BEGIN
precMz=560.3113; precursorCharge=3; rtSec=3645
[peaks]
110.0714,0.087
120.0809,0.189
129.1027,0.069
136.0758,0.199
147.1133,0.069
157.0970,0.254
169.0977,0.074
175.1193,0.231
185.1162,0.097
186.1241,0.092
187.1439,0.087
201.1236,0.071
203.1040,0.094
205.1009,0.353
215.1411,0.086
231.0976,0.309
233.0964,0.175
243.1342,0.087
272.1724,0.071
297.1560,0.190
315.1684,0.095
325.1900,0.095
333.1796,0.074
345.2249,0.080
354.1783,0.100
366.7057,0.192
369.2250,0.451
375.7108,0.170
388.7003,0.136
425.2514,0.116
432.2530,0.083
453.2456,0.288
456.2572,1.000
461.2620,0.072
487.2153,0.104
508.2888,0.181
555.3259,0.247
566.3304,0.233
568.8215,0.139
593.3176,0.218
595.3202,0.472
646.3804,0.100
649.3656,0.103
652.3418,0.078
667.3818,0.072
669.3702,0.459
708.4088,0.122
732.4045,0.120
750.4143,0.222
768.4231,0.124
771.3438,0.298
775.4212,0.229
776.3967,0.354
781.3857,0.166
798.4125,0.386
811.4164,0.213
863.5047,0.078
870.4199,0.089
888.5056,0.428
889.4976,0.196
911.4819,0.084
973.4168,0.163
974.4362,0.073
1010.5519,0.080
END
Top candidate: PAQGVITTLENVSPPR
Assignment confidence: 0.99
Chemical formula: C73H123N21O24
Intensity explained: 47%
Bonds covered: 14 of 15
Protein's organism: Mus musculus
Precursor neutral mass: 1677.912 Da
Interpreted peaks: 129.1027 int GV-CO, 157.0970 int GV, 169.0977 b2, 175.1193 y1, 185.1162 y3++, 187.1439 int IT-CO, 203.1040 int TT, 215.1411 int IT, 243.1342 int LE, 272.1724 y2, 297.1560 b3, 354.1783 b4, 369.2250 y3, 425.2514 a5, 453.2456 b5, 456.2572 y4, 555.3259 y5, 566.3304 b6, 649.3656 b7-H2O, 652.3418 y6-NH3, 667.3818 b7, 669.3702 y6, 750.4143 b8-H2O, 768.4231 b8, 781.3857 y7-NH3, 798.4125 y7, 863.5047 b9-H2O, 1010.5519 b10

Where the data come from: In terms of species, the sample is from Mus musculus. Sample details: material: primary myoblasts; genotype: floxed control (Tnf flox); time: 2 days differentiation; extract: nuclear protein fraction. Protease: trypsin. The spectra come from Orbitrap Exploris 480, and fragmentation was by HCD.